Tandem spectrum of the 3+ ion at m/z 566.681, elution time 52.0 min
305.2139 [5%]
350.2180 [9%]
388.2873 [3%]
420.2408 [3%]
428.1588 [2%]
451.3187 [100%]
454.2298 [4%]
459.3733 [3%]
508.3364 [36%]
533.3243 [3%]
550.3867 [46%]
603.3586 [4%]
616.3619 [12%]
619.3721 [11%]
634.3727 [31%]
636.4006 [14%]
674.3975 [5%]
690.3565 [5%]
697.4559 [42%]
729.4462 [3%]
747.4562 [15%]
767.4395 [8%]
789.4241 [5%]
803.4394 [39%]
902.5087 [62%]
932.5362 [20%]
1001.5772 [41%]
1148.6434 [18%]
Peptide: LVHPGVAEVVFVK[TMTpro]
Conf.: 0.99
PTMs: a TMTpro tag on K13
Molecular formula: C75[13C]7H133N17[15N]2O19
Theoretical neutral mass: 1697.0201 Da
Bond coverage: 8 of 12
Neutral mass: 1697.021 Da
Stretches of unproven order: L1-H3, P4-V6
Fragment annotation:
y(1): 451.3187
b(9): 902.5087
y(2): 550.3867
y(3): 697.4559
b(10): 1001.5772
b(8): 803.4394
b(11): 1148.6434
b(3): 350.2180
b(7): 674.3975
whole tag: 305.2139
b(6): 603.3586
internal PGVAE: 454.2298

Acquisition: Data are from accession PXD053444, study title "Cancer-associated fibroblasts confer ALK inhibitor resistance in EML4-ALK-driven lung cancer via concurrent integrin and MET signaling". This one is from Homo sapiens. The sample: run type: fraction series; extract: whole proteome (no phospho-enrichment); tmt channels: vehicle (DMSO) or ALK inhibitor (AL1), monoculture or coculture with fibroblasts, 4 replicates each; fraction: 17. Enzyme: trypsin. The measurements were made on Q Exactive.